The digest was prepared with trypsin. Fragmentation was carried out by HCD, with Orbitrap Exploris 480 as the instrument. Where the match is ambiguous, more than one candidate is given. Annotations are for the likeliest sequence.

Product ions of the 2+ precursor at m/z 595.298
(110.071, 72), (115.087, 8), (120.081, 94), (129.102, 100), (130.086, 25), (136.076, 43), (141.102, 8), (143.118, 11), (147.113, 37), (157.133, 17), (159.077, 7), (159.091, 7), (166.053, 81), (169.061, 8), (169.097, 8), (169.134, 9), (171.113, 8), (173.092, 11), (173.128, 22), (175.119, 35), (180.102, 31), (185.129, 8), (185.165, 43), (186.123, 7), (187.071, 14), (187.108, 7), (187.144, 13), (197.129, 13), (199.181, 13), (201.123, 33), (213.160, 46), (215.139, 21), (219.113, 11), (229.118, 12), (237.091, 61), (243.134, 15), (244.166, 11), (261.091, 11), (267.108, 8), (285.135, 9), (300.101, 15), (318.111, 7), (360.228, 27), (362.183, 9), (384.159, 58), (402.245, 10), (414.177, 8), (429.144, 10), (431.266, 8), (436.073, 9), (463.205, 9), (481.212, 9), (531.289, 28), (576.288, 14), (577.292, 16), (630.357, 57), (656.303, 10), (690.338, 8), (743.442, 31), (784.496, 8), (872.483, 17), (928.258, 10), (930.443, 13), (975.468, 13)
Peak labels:
m/z 159.077: a2
m/z 169.061: b2-H2O
m/z 175.119: y1
m/z 187.071: b2
m/z 300.101: b3-H2O
m/z 318.111: b3
m/z 402.245: y3
m/z 429.144: b4-H2O
m/z 531.289: y4
m/z 630.357: y5
m/z 743.442: y6
m/z 872.483: y7
Likeliest peptide: EGMEIVEINR
Confidence in the match: 0.99
Elemental formula: C49H84N14O18S
Theoretical neutral mass: 1188.5809 Da
Bond coverage: 7 of 9
Residues whose order the peaks leave open: E1-G2, I8-N9